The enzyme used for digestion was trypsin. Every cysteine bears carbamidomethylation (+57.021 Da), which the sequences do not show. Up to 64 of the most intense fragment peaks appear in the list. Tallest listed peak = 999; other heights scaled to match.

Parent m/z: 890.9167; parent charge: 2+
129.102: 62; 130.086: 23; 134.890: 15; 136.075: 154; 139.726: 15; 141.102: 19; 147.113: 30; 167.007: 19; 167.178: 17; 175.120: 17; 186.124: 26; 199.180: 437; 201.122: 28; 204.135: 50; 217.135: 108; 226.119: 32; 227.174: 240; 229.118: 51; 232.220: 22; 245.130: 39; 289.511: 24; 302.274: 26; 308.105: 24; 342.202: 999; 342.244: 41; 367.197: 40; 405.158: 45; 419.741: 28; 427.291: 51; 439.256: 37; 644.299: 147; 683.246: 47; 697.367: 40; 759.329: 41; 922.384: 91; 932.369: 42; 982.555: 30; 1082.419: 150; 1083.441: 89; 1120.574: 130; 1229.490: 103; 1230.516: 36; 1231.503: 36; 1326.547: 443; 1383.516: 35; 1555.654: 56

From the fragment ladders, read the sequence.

Precursor: m/z 890.9167; charge: 2+; neutral mass: 1779.819 Da.

In the y series, reading runs from the C-terminus and begins at water plus a proton (19.018):
y1 147.113: +128.095 = K
y2 204.135: +57.022 = G
y3 367.197: +163.062 = Y
y 644.299: +277.102 = maybe N + Y; order not shown
y 759.329: +115.030 = D
y 922.384: +163.055 = Y
y 1082.419: +160.035 = C(+57.02)
y 1229.490: +147.071 = F
y 1326.547: +97.057 = P
From the end of the y ladder to the whole peptide (MH+): 454.28 = a gap that this step does not resolve

b series, N-terminal residue first, counted from a proton (1.007):
b2 227.174: +226.167 = a gap consistent with L/I + L/I
b3 342.202: +115.028 = D

Between the cleavages of b 342.202 and y 1326.547, by the precursor mass: 113.08 = L/I

So far the sequence reads [226.167]DLPFCYD[277.102]YGK, with masses in place of the unread parts. Any L could be I.

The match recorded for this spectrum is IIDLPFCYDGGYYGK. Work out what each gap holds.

II accounts for the 226.167 gap (calc. 226.168).
GGY accounts for the 277.102 gap (calc. 277.106).
The peptide's calculated mass is 1779.818 Da.

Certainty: confident, 99%
Fragment ions:
* 342.202 = b3
* 1326.547 = y11
* 199.180 = a2
* 227.174 = b2
* 136.075 = immonium Y
* 1082.419 = y9
* 644.299 = y6
* 217.135 = PF-CO internal
* 1229.490 = y10
* 922.384 = y8
* 129.102 = y1-H2O
* 229.118 = ID internal
* 204.135 = y2
* 683.246 = PFCYD internal
* 405.158 = PFC internal
* 759.329 = y7
* 367.197 = y3
* 245.130 = PF internal
* 439.256 = IDLP internal
* 147.113 = y1
* 201.122 = ID-CO internal
* 186.124 = y2-H2O
* 308.105 = FC internal
* 130.086 = y1-NH3